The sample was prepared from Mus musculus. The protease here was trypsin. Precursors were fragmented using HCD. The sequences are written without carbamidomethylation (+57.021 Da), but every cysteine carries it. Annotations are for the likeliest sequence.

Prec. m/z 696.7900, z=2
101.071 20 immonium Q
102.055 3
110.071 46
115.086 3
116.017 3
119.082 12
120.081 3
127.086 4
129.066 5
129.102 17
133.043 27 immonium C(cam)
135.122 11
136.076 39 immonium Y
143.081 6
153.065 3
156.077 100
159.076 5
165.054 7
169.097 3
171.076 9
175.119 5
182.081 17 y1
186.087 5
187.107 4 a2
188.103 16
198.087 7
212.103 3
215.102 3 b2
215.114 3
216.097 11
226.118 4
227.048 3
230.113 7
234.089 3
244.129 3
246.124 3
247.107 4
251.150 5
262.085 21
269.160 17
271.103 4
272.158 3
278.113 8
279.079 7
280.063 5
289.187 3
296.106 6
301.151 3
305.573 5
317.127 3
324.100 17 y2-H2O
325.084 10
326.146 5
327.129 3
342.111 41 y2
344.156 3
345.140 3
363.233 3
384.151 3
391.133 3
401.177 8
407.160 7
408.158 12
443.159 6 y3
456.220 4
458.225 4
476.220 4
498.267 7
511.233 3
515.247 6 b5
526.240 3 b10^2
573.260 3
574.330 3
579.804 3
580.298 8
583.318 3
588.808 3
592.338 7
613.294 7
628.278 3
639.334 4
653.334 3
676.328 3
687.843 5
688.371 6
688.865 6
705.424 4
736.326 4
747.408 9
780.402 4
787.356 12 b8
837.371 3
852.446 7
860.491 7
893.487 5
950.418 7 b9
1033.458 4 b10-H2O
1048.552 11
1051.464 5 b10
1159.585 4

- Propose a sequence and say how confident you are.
  VDKGDSGQYTCY
How sure: firm, 99%
Other contenders: n/a

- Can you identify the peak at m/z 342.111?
  m/z 342.111 is y2: the last 2 residues (CY), charge 1+.

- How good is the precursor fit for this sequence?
  Theoretical m/z = 696.7904, thus error = -0.6 ppm.

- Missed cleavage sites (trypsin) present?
  1 left uncut: after K3.